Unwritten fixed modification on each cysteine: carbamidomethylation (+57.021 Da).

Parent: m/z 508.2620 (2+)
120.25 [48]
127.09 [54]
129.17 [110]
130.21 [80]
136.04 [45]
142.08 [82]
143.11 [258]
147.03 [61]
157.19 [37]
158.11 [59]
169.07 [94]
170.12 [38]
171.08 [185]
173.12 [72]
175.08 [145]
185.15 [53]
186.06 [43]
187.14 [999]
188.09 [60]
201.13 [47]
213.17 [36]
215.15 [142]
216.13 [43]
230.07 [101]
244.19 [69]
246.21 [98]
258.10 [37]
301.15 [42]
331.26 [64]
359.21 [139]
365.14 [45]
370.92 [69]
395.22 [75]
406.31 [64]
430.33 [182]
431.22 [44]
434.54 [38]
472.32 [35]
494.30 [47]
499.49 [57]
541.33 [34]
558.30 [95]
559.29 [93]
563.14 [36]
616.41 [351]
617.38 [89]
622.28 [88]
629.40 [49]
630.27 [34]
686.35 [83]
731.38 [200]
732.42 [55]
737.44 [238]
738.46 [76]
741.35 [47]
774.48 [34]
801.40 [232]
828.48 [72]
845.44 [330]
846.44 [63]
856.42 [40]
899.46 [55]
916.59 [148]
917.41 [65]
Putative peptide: VANDGEALAR
Reliability: 99%
Molecular formula: C41H70N14O16
Calculated monoisotopic mass: 1014.5094 Da
Error: +0.0 ppm
Explained intensity: 42%
Taxon: Mycolicibacterium smegmatis
Order taken from the database: none
Ions assigned:
  143.11 a(2)+
  157.19 y(1)-H2O+
  158.11 y(1)-NH3+
  171.08 b(2)+
  175.08 y(1)+
  246.21 y(2)+
  359.21 y(3)+
  430.33 y(4)+
  431.22 y(4)+ 13C
  541.33 y(5)-H2O+
  558.30 a(6)+
  559.29 y(5)+
  616.41 y(6)+
  617.38 y(6)+ 13C
  731.38 y(7)+
  732.42 y(7)+ 13C
  828.48 y(8)-NH3+
  845.44 y(8)+
  846.44 y(8)+ 13C
  899.46 y(9)-NH3+
  916.59 y(9)+
  917.41 y(9)+ 13C

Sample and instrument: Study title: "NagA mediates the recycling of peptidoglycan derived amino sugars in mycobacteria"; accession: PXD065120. The sample was obtained from Mycolicibacterium smegmatis. Conditions of this sample: material: whole cells; medium: Middlebrook 7H9; time: mid-exponential phase (OD600 0.8); genotype: nagA deletion mutant. Digest: trypsin. Spectra were acquired on Orbitrap Fusion. Fragment tolerance: 0.5 m/z.